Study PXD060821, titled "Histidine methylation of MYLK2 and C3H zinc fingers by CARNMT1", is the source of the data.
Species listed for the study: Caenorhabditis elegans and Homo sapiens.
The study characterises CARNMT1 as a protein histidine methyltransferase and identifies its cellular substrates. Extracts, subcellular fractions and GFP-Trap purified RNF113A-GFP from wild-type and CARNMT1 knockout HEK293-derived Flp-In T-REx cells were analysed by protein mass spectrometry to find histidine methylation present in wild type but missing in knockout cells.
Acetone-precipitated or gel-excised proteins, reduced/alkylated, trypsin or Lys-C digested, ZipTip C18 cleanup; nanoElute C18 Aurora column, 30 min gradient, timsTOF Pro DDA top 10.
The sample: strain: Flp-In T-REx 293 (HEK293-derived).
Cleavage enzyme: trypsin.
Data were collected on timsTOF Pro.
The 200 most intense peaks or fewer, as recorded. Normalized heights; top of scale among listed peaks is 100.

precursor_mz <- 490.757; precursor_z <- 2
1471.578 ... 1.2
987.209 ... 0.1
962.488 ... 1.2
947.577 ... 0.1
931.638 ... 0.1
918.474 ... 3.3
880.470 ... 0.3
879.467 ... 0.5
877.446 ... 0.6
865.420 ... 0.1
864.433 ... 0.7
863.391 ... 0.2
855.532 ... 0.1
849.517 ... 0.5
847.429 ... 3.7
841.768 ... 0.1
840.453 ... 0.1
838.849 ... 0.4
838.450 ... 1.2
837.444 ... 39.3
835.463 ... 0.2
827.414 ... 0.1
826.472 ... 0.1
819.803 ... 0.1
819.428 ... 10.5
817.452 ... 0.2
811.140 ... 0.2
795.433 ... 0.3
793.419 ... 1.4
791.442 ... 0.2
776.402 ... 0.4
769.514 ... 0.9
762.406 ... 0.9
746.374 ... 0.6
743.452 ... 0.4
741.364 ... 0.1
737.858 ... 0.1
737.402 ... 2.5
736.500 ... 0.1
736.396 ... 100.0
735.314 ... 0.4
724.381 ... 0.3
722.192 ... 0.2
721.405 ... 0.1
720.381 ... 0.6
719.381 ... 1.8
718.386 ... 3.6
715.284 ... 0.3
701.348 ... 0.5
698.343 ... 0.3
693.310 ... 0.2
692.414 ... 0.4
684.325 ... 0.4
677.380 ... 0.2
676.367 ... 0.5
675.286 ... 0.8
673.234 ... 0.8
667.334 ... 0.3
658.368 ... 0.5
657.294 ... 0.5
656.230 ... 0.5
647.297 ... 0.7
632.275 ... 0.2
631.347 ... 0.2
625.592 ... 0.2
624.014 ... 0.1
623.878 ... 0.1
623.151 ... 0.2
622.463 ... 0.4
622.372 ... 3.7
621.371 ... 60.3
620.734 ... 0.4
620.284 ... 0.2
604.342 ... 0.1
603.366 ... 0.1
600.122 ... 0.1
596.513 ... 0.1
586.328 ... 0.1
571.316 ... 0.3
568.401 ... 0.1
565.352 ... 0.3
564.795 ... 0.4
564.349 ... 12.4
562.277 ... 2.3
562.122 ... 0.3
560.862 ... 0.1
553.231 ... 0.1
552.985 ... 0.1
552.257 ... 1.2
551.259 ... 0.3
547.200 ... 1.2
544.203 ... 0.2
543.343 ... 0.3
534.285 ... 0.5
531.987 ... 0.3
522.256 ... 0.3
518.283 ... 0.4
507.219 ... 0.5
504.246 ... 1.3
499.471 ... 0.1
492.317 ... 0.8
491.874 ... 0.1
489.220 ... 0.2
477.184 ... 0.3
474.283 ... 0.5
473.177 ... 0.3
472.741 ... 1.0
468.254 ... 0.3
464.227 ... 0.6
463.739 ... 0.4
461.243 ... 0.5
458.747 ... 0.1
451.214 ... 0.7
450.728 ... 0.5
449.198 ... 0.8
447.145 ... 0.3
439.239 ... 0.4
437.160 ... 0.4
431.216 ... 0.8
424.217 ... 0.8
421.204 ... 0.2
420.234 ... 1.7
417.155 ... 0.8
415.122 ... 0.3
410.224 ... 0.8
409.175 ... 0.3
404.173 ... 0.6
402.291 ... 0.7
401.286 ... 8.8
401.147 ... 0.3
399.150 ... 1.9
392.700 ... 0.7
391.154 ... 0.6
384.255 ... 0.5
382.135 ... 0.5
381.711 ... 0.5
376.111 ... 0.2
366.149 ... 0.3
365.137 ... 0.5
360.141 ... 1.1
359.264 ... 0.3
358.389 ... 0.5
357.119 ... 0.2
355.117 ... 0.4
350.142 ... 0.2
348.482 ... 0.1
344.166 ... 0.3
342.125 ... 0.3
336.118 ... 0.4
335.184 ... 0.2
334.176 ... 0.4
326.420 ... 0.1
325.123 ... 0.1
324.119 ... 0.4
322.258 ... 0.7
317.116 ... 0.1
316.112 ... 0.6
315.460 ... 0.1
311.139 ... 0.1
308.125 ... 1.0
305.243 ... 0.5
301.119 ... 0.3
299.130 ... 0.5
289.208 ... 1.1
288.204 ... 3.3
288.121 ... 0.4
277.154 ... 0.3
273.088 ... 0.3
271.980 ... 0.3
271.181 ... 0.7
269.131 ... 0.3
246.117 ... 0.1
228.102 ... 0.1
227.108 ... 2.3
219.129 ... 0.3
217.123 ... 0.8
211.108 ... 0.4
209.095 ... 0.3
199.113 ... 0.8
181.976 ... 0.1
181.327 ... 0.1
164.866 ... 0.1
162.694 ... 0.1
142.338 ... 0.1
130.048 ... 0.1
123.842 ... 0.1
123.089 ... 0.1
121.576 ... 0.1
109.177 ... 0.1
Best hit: [Acetyl]-TTDGYLLR
Reliability: 0.70
Observed mass: 979.499 Da
Fragment assignments: 288.204 is y(2) +LR, 401.286 is y(3) +L, 564.349 is y(4) +Y, 621.371 is y(5) +G, 736.396 is y(6) +D, 837.444 is y(7) +T, 360.141 is b(3) +[Acetyl]-TTD, 693.310 is b(6) +GYL, 384.255 is y(3)-NH3, 604.342 is y(5)-NH3, 718.386 is y(6)-H2O, 819.428 is y(7)-H2O, 410.224 is y(7)-H2O++, 342.125 is b(3)-H2O, 399.150 is b(4)-H2O, 277.154 is internal YL, 334.176 is internal GYL, 336.118 is internal DGY, 289.208 is y(2) M+1, 402.291 is y(3) M+1, 565.352 is y(4) M+1, 622.372 is y(5) M+1, 737.402 is y(6) M+1, 838.450 is y(7) M+1